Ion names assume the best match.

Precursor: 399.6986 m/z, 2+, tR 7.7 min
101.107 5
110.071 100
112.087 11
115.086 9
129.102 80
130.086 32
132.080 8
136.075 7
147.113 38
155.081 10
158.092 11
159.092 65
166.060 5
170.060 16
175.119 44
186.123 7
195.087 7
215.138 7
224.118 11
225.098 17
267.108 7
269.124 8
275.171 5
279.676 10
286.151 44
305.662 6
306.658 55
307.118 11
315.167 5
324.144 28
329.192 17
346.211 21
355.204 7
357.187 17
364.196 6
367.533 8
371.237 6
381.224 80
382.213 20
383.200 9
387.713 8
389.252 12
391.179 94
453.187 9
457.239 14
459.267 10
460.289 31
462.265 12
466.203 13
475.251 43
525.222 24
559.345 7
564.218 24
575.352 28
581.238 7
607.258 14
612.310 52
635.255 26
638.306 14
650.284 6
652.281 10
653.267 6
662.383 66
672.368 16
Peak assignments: {"y1 +K": 147.113, "y3 +GA": 275.171, "y4 +A": 346.211, "y5 +E": 475.251, "y6 +H": 612.310, "y6++": 306.658, "b2 +WH": 324.144, "b3 +E": 453.187, "b6 +AGA": 652.281, "y1-H2O": 129.102, "y1-NH3": 130.086, "y5-H2O": 457.239, "int(HE)": 267.108, "Imm-K": 101.107, "Imm-H": 110.071, "Imm-W": 159.092}
Call: WHEAGAK
Est. probability: 99%
Runners-up: nothing close
Chemical formula: C36H51N11O10
Precursor error: +0.8 ppm
Intensity explained: 40%
Bonds covered: 5 of 6
Source protein: Enoyl-[acyl-carrier-protein] reductase [NADH] (Amuc_1642, B2UM18)
Protein's organism: Akkermansia muciniphila
Neutral mass: 797.383 Da
Peptide ends: one end was not made by the enzyme
Order taken from the database: G5-A6

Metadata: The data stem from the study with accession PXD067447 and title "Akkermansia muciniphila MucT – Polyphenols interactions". Organism: Akkermansia muciniphila ATCC BAA-835. Experimental condition: strain: MucT (ATCC BAA-835); material: cells; medium: basal medium; treatment: vehicle control; time: 12 h. The protease used was trypsin. Instrument used: Orbitrap Exploris 480. Fragmentation used: HCD.